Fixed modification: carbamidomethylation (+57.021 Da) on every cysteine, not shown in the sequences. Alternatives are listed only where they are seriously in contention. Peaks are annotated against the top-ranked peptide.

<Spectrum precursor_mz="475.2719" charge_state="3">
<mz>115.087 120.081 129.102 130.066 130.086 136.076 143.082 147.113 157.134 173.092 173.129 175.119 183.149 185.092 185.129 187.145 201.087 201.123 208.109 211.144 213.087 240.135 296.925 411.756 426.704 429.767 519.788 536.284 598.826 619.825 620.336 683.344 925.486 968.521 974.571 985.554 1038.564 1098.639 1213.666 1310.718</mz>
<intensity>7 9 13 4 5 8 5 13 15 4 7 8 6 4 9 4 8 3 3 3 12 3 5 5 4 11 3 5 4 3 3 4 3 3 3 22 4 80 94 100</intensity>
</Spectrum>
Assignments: y(1) 175.119, a(2) 183.149, PD-CO internal 185.092, b(2) 211.144, PD internal 213.087, y(10)-NH3^2 598.826, y(8)-NH3 968.521, y(8) 985.554, y(9) 1098.639, y(10) 1213.666, y(11) 1310.718
Assignment: LPDLGLRQENIR
Match probability: 0.65
Next best: -

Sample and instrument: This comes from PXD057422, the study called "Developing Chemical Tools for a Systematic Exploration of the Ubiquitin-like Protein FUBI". This sample is of Homo sapiens origin. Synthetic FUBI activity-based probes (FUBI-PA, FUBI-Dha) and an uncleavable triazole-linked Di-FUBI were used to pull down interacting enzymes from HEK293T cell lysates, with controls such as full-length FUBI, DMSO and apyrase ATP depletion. Conditions of this sample: strain: HEK293T; material: cell lysate pulldown; extract: neutravidin affinity pulldown. Proteins were cut into peptides with trypsin. Acquired on Orbitrap Exploris 480. The software merged each recognised isotope cluster into one peak at charge 1.